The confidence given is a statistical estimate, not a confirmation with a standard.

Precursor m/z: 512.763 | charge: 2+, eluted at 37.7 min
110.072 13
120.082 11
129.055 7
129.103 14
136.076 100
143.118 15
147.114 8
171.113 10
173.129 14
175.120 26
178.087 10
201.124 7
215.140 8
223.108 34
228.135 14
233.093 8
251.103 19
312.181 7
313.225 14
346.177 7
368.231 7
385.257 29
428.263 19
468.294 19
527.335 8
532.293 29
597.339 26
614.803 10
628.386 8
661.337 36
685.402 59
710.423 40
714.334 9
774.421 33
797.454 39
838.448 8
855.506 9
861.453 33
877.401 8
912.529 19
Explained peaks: y1 +R = 175.120, y3 +PI = 385.257, y4 +M(ox) = 532.293, y5 +E = 661.337, y6 +L = 774.421, y7 +S = 861.453, b2 +YS = 251.103, y3-NH3 = 368.231, y4-CH4SO = 468.294, y5-CH4SO = 597.339, y6-CH4SO = 710.423, y7-CH4SO = 797.454, b2-H2O = 233.093, b3-H2O = 346.177, a2 = 223.108, int(SL-CO) = 173.129, int(SL) = 201.124, Imm-Y = 136.076
Likeliest peptide: YSLEM(ox)PIR
Conf.: confident, 99%
Mods: oxidation on M5
Formula: C45H73N11O14S
Share of listed intensity explained: 64%
Bond coverage: 6 of 7
Taxon: Homo sapiens
Observed mass: 1023.511 Da
Order not fixed by the main ion series: P6-I7

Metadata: Sample from Homo sapiens. Peptides were fragmented with HCD.